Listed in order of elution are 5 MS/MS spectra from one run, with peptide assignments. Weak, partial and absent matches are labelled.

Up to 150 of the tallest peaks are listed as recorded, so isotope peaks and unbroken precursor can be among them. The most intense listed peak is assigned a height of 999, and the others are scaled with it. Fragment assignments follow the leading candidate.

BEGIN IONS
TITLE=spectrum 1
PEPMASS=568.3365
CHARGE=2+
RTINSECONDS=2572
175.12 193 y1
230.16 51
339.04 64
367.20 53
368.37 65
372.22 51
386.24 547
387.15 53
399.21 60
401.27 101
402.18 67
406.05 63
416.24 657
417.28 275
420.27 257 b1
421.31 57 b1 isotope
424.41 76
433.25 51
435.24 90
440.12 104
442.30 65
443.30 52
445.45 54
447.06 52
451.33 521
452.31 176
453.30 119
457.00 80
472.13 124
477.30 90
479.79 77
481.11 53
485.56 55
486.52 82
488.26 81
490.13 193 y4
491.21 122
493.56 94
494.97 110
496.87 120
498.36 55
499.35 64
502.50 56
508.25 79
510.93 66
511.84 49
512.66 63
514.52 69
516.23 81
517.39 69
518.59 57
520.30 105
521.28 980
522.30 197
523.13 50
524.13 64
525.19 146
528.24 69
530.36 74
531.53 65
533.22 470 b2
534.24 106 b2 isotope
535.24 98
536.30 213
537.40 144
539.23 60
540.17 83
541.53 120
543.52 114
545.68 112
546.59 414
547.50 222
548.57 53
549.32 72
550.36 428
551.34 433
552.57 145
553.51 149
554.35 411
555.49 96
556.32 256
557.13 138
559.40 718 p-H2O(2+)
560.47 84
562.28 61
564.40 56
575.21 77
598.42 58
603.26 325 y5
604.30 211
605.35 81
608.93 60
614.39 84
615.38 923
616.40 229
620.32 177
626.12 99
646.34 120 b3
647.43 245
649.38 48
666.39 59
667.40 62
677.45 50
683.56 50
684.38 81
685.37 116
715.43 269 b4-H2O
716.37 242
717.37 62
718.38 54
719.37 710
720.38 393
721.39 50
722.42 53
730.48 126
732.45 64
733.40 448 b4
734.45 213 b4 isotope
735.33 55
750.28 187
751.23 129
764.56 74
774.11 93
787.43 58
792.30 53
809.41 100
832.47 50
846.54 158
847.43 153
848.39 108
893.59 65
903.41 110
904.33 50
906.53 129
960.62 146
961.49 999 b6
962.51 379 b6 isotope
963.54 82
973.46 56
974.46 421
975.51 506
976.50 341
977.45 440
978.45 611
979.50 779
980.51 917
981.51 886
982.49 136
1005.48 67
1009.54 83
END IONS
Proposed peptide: (tmtpro)-DLLSDLR
Match confidence: 0.60
Other possibilities: (tmtpro)-TDVILDR 0.20
Different peptides fit this precursor.
Observed mass: 1134.658 Da

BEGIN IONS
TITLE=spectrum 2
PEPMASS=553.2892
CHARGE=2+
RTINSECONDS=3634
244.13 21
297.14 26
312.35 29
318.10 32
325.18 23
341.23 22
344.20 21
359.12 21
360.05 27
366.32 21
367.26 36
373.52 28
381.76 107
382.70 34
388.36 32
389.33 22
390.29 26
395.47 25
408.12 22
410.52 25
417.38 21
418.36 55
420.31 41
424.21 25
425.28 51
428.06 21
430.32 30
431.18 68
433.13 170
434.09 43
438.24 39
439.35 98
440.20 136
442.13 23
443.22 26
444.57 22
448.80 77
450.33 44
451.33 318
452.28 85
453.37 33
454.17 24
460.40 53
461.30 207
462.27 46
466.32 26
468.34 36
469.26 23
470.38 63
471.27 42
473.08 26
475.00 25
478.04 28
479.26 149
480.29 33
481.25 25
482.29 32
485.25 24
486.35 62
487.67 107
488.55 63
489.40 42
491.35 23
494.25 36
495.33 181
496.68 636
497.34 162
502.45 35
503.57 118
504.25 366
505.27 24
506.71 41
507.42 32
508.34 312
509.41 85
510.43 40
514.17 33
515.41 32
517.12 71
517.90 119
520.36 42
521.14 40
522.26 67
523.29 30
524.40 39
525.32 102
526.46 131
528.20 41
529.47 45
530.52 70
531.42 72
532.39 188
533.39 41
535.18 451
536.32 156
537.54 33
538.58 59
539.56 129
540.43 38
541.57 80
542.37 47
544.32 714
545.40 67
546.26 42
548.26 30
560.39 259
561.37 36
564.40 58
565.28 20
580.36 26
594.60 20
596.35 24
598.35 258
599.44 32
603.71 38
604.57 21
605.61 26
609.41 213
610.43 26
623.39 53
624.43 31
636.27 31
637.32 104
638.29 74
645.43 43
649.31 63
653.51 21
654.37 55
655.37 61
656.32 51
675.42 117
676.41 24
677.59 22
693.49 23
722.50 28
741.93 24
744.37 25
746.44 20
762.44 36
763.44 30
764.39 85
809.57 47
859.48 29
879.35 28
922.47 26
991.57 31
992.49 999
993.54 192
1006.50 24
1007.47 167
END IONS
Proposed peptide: no peptide assigned
Observed mass: 1104.564 Da

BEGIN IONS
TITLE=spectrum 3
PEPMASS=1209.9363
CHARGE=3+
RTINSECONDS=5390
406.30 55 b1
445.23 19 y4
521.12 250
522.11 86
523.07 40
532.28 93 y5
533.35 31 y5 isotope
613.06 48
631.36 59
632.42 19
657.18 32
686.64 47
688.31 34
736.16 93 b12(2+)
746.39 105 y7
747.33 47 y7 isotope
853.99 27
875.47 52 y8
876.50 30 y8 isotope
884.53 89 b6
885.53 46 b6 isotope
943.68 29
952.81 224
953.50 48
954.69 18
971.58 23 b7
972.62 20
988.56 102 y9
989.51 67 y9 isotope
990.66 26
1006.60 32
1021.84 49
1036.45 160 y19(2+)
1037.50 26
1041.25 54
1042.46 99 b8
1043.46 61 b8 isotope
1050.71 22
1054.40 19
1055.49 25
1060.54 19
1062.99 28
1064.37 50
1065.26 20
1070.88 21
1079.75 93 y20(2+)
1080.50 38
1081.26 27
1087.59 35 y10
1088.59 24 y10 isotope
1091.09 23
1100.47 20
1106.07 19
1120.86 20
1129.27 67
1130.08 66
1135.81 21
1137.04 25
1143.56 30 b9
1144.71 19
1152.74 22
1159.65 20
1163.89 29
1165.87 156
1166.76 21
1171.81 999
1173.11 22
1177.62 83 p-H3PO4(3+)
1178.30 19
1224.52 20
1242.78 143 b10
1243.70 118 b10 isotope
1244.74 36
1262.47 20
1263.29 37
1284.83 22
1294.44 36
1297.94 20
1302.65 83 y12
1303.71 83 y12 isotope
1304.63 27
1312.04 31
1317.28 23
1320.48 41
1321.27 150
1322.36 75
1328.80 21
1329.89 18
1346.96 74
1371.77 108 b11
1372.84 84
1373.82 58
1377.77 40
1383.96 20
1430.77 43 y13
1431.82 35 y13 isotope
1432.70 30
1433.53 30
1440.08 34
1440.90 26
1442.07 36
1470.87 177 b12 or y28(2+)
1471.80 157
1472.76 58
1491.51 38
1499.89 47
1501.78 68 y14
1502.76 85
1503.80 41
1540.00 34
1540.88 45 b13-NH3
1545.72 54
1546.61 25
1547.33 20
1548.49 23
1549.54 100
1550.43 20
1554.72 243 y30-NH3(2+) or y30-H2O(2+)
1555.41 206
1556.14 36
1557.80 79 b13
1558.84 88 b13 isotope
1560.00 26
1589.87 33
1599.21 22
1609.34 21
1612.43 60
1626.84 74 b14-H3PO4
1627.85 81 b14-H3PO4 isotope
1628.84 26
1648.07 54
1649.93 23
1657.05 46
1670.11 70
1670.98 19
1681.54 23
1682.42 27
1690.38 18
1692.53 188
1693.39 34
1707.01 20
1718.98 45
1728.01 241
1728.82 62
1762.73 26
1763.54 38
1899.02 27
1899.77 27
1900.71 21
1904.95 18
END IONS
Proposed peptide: (tmtpro)-TPQGPVSATVEVSS(ph)PTGFAQSQVLEDVSQAAR
Match confidence: 0.90
Other possibilities: none found
Observed mass: 3626.787 Da

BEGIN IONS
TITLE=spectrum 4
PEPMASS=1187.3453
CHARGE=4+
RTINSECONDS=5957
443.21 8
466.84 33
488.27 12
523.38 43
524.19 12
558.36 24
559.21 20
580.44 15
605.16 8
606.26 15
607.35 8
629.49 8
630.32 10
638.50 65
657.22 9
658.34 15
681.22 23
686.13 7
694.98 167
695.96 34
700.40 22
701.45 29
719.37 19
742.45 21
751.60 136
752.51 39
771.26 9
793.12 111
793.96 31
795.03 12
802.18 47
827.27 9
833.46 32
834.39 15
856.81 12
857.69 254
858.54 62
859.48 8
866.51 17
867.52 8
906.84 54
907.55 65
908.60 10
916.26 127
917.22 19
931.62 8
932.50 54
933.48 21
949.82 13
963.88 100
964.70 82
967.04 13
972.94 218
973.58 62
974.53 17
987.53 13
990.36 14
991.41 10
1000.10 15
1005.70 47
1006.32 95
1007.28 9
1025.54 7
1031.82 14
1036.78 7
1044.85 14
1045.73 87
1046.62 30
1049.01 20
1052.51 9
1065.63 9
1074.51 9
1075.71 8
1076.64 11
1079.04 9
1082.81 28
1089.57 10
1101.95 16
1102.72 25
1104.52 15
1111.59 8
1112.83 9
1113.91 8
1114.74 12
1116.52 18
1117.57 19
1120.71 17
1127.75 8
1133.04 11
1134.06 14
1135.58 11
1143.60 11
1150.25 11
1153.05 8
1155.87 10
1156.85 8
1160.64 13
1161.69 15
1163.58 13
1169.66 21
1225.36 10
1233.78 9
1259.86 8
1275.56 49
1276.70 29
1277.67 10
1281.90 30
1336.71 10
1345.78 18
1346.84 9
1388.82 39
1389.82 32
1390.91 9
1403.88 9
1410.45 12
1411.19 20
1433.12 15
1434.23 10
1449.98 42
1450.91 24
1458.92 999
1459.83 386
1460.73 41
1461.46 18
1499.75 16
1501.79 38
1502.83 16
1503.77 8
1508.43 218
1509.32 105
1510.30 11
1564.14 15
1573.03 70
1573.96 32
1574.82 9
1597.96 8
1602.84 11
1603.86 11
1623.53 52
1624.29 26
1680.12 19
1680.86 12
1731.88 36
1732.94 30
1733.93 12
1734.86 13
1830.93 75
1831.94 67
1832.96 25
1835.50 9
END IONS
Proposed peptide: no reliable match
Observed mass: 4745.352 Da

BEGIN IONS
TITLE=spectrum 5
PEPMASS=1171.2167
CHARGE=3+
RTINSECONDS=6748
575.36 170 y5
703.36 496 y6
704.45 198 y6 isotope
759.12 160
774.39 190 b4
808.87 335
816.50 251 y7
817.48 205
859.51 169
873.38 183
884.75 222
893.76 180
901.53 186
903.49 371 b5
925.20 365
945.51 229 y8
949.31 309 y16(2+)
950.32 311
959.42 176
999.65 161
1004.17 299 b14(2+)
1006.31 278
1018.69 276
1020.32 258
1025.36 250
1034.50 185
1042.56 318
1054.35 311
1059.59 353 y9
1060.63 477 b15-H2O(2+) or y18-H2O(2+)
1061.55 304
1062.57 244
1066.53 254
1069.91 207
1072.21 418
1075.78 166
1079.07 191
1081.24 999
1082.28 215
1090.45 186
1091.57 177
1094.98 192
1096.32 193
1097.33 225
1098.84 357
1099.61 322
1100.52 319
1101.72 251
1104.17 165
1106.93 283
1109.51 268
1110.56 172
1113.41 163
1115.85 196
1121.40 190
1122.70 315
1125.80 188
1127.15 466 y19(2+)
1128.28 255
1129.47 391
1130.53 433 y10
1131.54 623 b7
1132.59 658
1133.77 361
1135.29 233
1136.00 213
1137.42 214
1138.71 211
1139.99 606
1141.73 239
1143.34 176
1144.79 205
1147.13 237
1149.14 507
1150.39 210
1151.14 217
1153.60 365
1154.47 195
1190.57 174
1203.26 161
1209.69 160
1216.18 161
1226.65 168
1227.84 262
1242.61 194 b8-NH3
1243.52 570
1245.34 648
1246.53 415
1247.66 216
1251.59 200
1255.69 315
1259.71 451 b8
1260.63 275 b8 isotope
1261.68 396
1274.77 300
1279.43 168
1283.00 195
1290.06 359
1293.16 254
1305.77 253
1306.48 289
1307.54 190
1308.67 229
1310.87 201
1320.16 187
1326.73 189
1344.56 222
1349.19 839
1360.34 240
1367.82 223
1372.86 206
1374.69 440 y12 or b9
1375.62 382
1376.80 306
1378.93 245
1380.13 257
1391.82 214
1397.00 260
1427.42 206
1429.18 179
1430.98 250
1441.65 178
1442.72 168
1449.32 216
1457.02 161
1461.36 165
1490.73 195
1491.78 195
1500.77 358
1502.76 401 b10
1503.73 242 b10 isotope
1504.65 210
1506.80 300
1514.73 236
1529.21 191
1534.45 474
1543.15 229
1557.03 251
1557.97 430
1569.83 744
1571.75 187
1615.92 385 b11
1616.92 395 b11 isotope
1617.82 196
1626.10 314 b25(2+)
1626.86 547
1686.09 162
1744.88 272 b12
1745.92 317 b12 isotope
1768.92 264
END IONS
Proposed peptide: (tmtpro)-IDQIEDLQDQLEDM(ox)MEDANEIQEALSR
Match confidence: 0.65
Other possibilities: (tmtpro)-IDQIEDLQDQLEDMM(ox)EDANEIQEALSR 0.30
The site of the modification is ambiguous.
Observed mass: 3510.628 Da

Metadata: The sample was taken from Homo sapiens. Sample conditions: material: retina (macular punch inferior to fovea); mixed in multiplex: post-mortem interval 12 h and 18 h, 7 donors; fraction: high pH fraction 20% acetonitrile. The digest was prepared with trypsin. The fragmentation method was CID, and the measurements were made on Orbitrap Eclipse. Fragments were measured at unit resolution, so match them within 0.5 m/z.